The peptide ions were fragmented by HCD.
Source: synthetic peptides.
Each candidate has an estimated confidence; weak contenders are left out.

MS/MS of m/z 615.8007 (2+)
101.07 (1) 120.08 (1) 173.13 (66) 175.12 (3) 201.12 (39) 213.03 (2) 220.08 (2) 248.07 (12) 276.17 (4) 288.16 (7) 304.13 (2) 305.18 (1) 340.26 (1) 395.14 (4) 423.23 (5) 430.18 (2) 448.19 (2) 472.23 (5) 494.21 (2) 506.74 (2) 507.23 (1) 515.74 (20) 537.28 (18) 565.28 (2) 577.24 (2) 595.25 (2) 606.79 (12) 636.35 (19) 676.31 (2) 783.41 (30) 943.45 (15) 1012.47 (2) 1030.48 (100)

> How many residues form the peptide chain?
10 amino acid residues.

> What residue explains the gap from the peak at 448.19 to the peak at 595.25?
Delta = 147.06; match: phenylalanine (F) (residue mass 147.07).

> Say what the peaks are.
y8+ 1030.48, a2+ 173.13, b2+ 201.12, y6+ 783.41, y8++ 515.74, y5+ 636.35, y4+ 537.28, y7+ 943.45, prec-H2O++ 606.79, SC[+57.0215] internal 248.07, b3+ 288.16, y7++ 472.23, y3+ 423.23, y2+ 276.17, SC[+57.0215]F internal 395.14, y1+ 175.12, b4-H2O+ 430.18, y9++ 565.28, b5-H2O+ 577.24, SC[+57.0215]-CO internal 220.08, y8-H2O++ 506.74, VSC[+57.0215]F internal 494.21, y8-H2O+ 1012.47, b4+ 448.19, b6-H2O+ 676.31, b5+ 595.25, y8-NH3++ 507.23, imm. F 120.08

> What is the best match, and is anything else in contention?
- TVSC[+57.0215]FVNFTR, 0.99